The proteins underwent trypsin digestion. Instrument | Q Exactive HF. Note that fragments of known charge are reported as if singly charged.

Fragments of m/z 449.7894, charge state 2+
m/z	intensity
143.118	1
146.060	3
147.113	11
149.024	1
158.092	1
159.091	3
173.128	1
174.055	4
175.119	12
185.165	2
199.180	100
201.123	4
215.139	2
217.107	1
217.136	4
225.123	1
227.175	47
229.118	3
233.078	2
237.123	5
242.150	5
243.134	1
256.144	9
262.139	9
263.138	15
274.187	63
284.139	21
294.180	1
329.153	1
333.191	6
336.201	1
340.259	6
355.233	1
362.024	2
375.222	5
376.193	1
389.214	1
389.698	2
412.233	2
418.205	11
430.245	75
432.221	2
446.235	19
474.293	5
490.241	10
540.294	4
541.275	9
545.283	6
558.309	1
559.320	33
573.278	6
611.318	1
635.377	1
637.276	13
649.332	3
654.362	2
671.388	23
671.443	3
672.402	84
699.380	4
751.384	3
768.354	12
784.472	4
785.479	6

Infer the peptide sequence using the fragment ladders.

Charge 2+ and m/z 449.7894 put the neutral mass of the precursor at 897.564 Da.

y series read C-terminus first; origin at water plus a proton (19.018):
y1 175.119: +156.101 = R
y2 274.187: +99.068 = V
y3 389.214: +115.027 = D
y4 446.235: +57.021 = G
y5 559.320: +113.085 = L/I
y6 672.402: +113.082 = L/I
y7 785.479: +113.077 = L/I
Last y -> MH+ (whole peptide): 113.09 = L/I

b ladder from the N-terminus, baseline proton = 1.007:
b2 227.175: +226.168 = maybe L/I + L/I
b3 340.259: +113.084 = L/I

The peptide matched here is LIILGDVR; its mass is calculated as 897.565 Da. The ladders do not distinguish L from I.

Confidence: firm
Ions assigned:
175.119,y1
274.187,y2
389.214,y3
446.235,y4
559.320,y5
672.402,y6
785.479,y7
227.175,b2
340.259,b3
158.092,y1-17
199.180,a2